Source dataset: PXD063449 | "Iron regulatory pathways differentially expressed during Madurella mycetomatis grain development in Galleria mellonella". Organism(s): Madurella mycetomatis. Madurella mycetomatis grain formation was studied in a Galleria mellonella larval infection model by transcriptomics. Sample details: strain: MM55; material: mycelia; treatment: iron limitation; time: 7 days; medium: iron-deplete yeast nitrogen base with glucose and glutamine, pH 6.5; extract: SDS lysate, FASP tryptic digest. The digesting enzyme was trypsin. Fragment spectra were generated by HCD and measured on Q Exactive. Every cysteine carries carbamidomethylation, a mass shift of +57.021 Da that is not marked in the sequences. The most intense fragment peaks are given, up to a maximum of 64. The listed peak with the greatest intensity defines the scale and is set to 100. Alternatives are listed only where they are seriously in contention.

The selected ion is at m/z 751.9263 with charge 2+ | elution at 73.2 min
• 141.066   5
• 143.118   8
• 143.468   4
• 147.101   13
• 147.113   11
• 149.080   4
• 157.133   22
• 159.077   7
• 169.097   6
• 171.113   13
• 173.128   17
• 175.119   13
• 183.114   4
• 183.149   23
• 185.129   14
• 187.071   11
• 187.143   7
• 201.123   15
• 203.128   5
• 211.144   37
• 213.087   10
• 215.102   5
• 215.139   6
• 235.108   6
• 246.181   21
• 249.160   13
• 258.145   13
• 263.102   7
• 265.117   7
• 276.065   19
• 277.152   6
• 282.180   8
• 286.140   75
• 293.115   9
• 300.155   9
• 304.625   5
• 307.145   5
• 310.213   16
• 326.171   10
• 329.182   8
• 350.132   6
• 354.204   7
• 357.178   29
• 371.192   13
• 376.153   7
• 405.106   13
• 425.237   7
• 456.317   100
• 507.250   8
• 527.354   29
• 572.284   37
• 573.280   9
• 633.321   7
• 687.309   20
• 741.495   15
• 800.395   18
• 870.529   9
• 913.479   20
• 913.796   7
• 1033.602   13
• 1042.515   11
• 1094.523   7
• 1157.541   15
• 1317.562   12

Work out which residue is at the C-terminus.
Lysine (K).

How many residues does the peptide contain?
Its length is 14 residues.

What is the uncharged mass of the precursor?
(m/z − 1.00728) × 2 = 1501.838 Da.

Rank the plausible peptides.
ADVALYETLAPLVK (99%)

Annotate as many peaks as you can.
y1 = 147.113; a2 = 159.077; b2 = 187.071; y2 = 246.181; a3 = 258.145; LAP internal = 282.180; b3 = 286.140; PLV internal = 310.213; a4 = 329.182; b4 = 357.178; y4 = 456.317; y5 = 527.354; b6 = 633.321; y7 = 741.495; y8 = 870.529; y9 = 1033.602

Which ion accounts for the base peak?
m/z 456.317 is labelled y4, which refers to the last 4 residues (PLVK), charge 1+.

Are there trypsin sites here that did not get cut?
None.